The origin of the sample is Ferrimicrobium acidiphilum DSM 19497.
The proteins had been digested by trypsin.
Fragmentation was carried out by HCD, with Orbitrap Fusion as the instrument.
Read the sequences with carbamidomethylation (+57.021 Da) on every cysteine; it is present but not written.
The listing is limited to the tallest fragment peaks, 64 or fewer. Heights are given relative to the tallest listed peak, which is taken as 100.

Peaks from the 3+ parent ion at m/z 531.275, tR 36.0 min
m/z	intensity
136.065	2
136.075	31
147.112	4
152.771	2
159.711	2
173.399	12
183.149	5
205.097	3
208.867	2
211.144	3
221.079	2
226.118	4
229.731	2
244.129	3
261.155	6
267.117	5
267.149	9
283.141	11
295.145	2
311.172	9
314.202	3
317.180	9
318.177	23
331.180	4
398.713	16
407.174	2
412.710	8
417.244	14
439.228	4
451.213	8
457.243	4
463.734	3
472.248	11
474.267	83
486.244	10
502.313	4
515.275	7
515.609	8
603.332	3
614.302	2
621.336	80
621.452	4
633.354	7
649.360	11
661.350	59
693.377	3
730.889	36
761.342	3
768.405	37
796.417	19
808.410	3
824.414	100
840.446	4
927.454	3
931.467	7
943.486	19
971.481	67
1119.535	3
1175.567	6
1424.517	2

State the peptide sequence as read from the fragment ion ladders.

Taking the precursor at m/z 531.275 with its charge of 3+, we get a neutral mass of 1590.803 Da.

Start at 19.018 (water plus a proton) and follow the y series from the C-terminus:
y1 147.112: +128.094 = K
y2 261.155: +114.043 = N
y3 318.177: +57.022 = G
y4 417.244: +99.067 = V
y5 474.267: +57.023 = G
y6 621.336: +147.069 = F
y7 768.405: +147.069 = F
y8 931.467: +163.062 = Y
Step from the last y ion to MH+: 660.34 = residues left unassigned

b series, read from the N-terminus, starting from a proton (1.007):
b(n) 451.213: +450.206 = residues left unassigned
b(n) 661.350: +210.137 = possibly L/I + P (order not shown)
b(n) 824.414: +163.064 = Y
b(n) 971.481: +147.067 = F
b(n) 1175.567: +204.086 = possibly F + G (order not shown)

Result: <450.206><210.137>YFFGVGNK, incomplete where a mass is shown.

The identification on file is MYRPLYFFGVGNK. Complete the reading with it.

MYR accounts for the 450.206 gap (calc. 450.205).
PL accounts for the 210.137 gap (calc. 210.137).
The whole peptide comes to 1590.802 Da, against 1590.803 measured.

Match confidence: 0.99
Explained peaks: 136.075 = imm(Y), 147.112 = y1, 183.149 = internal PL-CO, 205.097 = internal FG, 211.144 = internal PL, 244.129 = y2-NH3, 261.155 = y2, 267.117 = a2, 267.149 = internal FF-CO, 295.145 = internal FF, 311.172 = y6++, 318.177 = y3, 331.180 = b5++, 412.710 = b6++, 417.244 = y4, 451.213 = b3, 457.243 = y5-NH3, 474.267 = y5, 486.244 = b7++, 621.336 = y6, 633.354 = a5, 649.360 = y11++, 661.350 = b5, 730.889 = y12++, 768.405 = y7, 796.417 = a6, 824.414 = b6, 931.467 = y8, 943.486 = a7, 971.481 = b7, 1175.567 = b9